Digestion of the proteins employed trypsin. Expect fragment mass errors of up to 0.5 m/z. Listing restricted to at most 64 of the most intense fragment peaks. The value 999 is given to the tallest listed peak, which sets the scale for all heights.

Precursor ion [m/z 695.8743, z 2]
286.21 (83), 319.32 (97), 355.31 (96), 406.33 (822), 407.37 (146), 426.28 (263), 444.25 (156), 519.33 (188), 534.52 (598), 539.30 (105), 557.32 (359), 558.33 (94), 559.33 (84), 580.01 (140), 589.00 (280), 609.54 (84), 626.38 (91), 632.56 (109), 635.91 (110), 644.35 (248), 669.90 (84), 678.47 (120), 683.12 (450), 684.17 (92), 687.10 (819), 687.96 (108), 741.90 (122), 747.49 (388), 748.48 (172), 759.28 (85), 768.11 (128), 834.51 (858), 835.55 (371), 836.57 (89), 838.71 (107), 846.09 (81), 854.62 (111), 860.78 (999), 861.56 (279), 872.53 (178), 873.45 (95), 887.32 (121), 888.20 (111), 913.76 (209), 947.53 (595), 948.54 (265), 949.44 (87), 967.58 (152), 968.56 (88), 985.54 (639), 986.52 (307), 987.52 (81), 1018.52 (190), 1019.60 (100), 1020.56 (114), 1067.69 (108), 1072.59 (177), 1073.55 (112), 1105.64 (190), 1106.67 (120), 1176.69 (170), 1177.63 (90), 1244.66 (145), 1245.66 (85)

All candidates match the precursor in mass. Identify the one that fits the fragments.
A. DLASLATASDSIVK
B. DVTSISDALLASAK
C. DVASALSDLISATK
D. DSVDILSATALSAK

DVASALSDLISATK, option C. Matches among the b and y ions: 1 for A, 3 for B, 20 for C and 3 for D.

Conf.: 99%
Fragment matches:
286.21: b3
319.32: y3
406.33: y4
407.37: y4 isotope
426.28: b5-18
444.25: b5
519.33: y5
539.30: b6-18
557.32: b6
558.33: b6 isotope
589.00: y12^2
626.38: b7-18
632.56: y6
644.35: b7
687.10: precursor-18^2
747.49: y7
748.48: y7 isotope
759.28: b8
834.51: y8
835.55: y8 isotope
872.53: b9
873.45: b9 isotope
947.53: y9
948.54: y9 isotope
967.58: b10-18
968.56: b10-18 isotope
985.54: b10
986.52: b10 isotope
1018.52: y10
1019.60: y10 isotope
1072.59: b11
1073.55: b11 isotope
1105.64: y11
1106.67: y11 isotope
1176.69: y12
1177.63: y12 isotope
1244.66: b13
1245.66: b13 isotope